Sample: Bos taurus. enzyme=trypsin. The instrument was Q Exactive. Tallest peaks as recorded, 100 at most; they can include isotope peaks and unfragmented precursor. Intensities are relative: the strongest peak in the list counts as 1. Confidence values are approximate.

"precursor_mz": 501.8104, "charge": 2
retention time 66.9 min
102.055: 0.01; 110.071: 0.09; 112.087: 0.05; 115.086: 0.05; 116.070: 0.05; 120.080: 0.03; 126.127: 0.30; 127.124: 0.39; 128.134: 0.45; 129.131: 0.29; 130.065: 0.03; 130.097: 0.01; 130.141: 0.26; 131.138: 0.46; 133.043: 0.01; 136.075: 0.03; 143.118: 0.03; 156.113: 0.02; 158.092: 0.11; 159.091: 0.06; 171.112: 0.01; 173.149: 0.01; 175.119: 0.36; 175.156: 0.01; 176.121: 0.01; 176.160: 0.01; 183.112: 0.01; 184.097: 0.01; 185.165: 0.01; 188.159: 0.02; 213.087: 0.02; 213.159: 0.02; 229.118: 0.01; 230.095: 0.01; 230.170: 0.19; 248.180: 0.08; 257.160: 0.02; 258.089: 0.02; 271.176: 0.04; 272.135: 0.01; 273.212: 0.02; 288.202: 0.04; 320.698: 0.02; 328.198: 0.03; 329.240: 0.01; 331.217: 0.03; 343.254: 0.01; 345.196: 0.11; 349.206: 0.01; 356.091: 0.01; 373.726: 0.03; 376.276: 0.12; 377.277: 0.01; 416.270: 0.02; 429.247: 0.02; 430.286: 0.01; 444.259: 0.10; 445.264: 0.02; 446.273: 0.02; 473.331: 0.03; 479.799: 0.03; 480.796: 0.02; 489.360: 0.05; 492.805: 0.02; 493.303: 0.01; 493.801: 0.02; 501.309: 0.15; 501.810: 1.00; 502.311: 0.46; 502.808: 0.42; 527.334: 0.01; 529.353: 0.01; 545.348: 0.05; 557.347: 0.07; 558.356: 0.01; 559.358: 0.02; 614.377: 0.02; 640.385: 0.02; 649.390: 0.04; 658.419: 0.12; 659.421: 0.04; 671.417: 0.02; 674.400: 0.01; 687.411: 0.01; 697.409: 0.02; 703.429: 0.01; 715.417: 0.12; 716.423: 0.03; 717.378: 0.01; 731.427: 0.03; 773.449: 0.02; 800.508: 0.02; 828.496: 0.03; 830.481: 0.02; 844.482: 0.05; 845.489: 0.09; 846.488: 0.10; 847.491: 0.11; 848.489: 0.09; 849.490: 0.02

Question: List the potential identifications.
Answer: (+229.16)-DVLTGLR, probability 95%

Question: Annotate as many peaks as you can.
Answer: [(501.81, "precursor²⁺"), (502.31, "precursor²⁺ isotope"), (131.14, "reporter ion"), (128.13, "reporter ion"), (502.81, "precursor²⁺ 2nd isotope"), (127.12, "reporter ion"), (175.12, "y1"), (126.13, "reporter ion"), (129.13, "reporter ion"), (130.14, "reporter ion"), (230.17, "tag ion"), (715.42, "b5"), (658.42, "y6"), (345.20, "b1"), (158.09, "y1-NH3"), (444.26, "b2"), (557.35, "b3"), (112.09, "imm(R-NH3)"), (288.20, "y2"), (659.42, "y6 isotope"), (271.18, "y2-NH3"), (716.42, "b5 isotope"), (328.20, "y3-NH3"), (828.50, "b6"), (492.81, "precursor-H2O²⁺"), (416.27, "a2"), (559.36, "y5"), (429.25, "y4-NH3"), (697.41, "b5-H2O"), (446.27, "y4"), (445.26, "b2 isotope"), (800.51, "a6"), (640.39, "b4-H2O"), (176.12, "y1 isotope"), (493.30, "precursor-H2O²⁺ isotope"), (529.35, "a3")]

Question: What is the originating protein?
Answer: Complement component C6 (C6, Q29RU4), residues 764 to 770 (shared; other genes: 1).

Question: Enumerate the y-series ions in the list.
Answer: y1, y2, y4, y5 and y6.